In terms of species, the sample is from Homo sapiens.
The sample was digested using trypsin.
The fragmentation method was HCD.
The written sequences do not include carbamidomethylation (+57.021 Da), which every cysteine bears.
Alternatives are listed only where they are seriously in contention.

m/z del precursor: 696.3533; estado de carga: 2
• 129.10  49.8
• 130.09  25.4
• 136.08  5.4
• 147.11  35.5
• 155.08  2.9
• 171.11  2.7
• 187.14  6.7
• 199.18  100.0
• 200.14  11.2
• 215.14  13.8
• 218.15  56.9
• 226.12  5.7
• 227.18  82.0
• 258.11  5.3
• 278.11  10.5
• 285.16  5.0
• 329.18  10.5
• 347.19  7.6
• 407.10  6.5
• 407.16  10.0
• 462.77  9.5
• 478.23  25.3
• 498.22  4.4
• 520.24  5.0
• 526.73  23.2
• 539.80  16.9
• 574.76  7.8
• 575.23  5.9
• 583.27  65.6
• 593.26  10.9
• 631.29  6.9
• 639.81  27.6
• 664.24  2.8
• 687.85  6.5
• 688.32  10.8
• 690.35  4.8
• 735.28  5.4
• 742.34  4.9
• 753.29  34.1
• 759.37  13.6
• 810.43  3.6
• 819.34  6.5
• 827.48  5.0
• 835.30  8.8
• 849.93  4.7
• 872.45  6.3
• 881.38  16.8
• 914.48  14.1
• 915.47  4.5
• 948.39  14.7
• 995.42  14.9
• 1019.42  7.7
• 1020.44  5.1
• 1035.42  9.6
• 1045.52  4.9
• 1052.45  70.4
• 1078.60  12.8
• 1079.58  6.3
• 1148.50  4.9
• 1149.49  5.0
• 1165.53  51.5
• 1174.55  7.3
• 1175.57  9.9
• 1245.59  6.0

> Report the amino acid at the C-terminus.
Lysine (K)

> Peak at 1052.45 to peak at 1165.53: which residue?
The gap comes to 113.08. The residue that fits is leucine or isoleucine (L/I), residue mass 113.08.

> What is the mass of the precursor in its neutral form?
Result 1390.692 Da; calc: (m/z − 1.00728) × 2.

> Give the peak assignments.
147.11 [y1+], 218.15 [y2+], 347.19 [y3+], 478.23 [y4+], 593.26 [y5+], 753.29 [y6+], 881.38 [y7+], 995.42 [y8+], 498.22 [y8++], 1052.45 [y9+], 526.73 [y9++], 1165.53 [y10+], 583.27 [y10++], 639.81 [y11++], 227.18 [b2+], 914.48 [b8+], 1045.52 [b9+], 1174.55 [b10+], 1245.59 [b11+], 129.10 [y1-H2O+], 130.09 [y1-NH3+], 200.14 [y2-H2O+], 329.18 [y3-H2O+], 735.28 [y6-H2O+], 1035.42 [y9-NH3+], 1148.50 [y10-NH3+], 574.76 [y10-NH3++], 199.18 [a2+], 171.11 [internal LG], 285.16 [internal LGN], 407.10 [internal CDM]

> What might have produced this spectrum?
LLLGNKCDMEAK
Est. probability: 0.99
Other contenders: none